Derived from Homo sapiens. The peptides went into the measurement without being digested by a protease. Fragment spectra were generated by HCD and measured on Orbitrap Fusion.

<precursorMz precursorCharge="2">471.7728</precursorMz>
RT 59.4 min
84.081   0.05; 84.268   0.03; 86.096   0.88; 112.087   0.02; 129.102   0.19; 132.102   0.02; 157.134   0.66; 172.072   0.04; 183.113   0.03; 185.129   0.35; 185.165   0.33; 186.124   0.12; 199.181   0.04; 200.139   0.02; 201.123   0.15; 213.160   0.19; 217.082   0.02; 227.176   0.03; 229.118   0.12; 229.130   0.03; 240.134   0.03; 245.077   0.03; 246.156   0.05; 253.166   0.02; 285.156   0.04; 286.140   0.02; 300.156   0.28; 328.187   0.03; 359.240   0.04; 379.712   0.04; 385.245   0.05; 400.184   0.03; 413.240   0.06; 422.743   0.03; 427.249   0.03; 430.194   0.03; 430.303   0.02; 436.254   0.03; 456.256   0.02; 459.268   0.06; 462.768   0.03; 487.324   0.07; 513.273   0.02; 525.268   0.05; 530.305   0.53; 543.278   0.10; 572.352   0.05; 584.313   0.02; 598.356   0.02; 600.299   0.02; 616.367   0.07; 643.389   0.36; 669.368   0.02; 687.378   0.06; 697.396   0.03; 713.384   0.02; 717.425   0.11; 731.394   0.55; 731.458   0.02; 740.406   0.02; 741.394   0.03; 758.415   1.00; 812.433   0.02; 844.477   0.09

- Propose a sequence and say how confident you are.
  ALDLGNIRA
Estimated probability: 99%

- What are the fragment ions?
  86.096 immonium L/I
112.087 immonium R-17
157.134 a2
172.072 int GN
185.129 b2
201.123 int LD-28
229.118 int LD
229.130 y2-17
246.156 y2
285.156 int LGN
286.140 int DLG
300.156 b3
359.240 y3
379.712 y7^2+
385.245 a4
400.184 int DLGN
413.240 b4
427.249 b8^2+
436.254 y8^2+
456.256 y4-17
462.768 precursor-18^2+
513.273 y5-17
530.305 y5
643.389 y6
740.406 y7-18
741.394 y7-17
758.415 y7

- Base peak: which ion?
  The peak at m/z 758.415 is the ion y7, which here means the last 7 residues (DLGNIRA), charge 1+.

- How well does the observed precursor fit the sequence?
  The mass error is +1.7 ppm, as the calculated m/z is 471.7720.

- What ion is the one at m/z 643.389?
  It is y6 at m/z 643.389: the last 6 residues (LGNIRA), charge 1+.